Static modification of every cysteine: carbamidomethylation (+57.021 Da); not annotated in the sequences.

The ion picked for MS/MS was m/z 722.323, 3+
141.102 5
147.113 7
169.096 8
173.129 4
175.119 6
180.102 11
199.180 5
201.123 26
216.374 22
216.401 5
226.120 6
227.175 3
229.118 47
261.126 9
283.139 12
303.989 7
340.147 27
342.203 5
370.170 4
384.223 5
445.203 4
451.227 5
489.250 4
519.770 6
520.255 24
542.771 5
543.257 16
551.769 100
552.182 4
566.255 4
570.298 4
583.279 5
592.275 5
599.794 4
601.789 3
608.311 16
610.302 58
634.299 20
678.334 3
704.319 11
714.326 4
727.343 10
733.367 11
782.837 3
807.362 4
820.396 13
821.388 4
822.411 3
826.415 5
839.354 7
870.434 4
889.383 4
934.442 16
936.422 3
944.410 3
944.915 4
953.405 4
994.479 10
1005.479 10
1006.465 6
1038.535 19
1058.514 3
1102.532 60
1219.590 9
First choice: IM[+15.9949]QVNGWDM[+15.9949]TMVTHDQAR [65%] / IM[+15.9949]QVNGWDMTM[+15.9949]VTHDQAR [20%]
Protein: Tax1-binding protein 3 (TAX1BP3, Q3ZCD3) | Organism: Bos taurus
Interpreted peaks for the first candidate:
175.119,y1
261.126,b2
489.250,y4
727.343,y6
807.362,y14-CH4SO++
826.415,y7
839.354,y14++
944.410,y16-NH3++
944.915,y16-NH3++ iso1
1058.514,y9
Probably mixed in: DLLPANSVNPM[+15.9949]TR/2 at m/z 722.37, with b2 229.118, b3 342.203, y4 520.255, y5 634.299, y6 733.367, y7 820.396, y8 934.442, y9 1005.479, y10 1102.532

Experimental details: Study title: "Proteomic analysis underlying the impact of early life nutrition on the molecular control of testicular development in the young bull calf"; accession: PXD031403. Sample species: Bos taurus. Conditions of this sample: material: testes parenchyma. Protein digestion was performed with trypsin. How were the spectra acquired? On Q Exactive, using HCD.